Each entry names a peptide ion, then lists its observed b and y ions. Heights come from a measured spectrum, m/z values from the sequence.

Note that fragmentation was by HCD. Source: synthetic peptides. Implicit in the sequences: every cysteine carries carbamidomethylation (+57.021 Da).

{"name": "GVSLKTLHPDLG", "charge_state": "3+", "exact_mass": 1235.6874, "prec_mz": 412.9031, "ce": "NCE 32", "mz_array": [157.0972, 189.1234, 244.1292, 326.1767, 401.2031, 418.7531, 524.7929, 699.4399, 752.3937, 836.4988, 880.4887], "intensity_array": [47, 21, 26, 21, 36, 30, 100, 29, 23, 39, 21], "ann": ["b2", "y2", "b3", "y6^2", "y4", "b8^2", "b10^2", "b7", "y7", "b8", "y8"]}

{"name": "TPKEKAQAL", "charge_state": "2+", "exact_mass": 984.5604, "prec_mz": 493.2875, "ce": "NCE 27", "mz_array": [199.1077, 203.1390, 394.2372, 427.7402, 442.7636, 659.3723, 783.4359, 787.4672], "intensity_array": [24, 19, 53, 42, 100, 24, 18, 38], "ann": ["b2", "y2", "y7^2", "b8^2", "y8^2", "y6", "b7", "y7"]}

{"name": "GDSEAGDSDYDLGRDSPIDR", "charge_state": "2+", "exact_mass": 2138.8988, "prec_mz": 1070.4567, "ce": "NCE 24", "mz_array": [175.1190, 500.2827, 587.3148, 632.2158, 653.8229, 702.3417, 719.2479, 754.8524, 834.2748, 840.8766, 876.3952, 984.4325, 1028.5483, 1112.3651, 1306.6385, 1438.5717, 1508.6976, 1553.5986, 1965.7944], "intensity_array": [41, 3, 40, 3, 33, 3, 2, 71, 9, 3, 15, 100, 31, 24, 7, 2, 2, 25, 17], "ann": ["y1", "y4", "y5", "b7", "y11^2", "y6", "b8", "y13^2", "b9", "y15^2", "y16^2", "y18^2", "y9", "b11", "y11", "b14", "y13", "b15", "b19"]}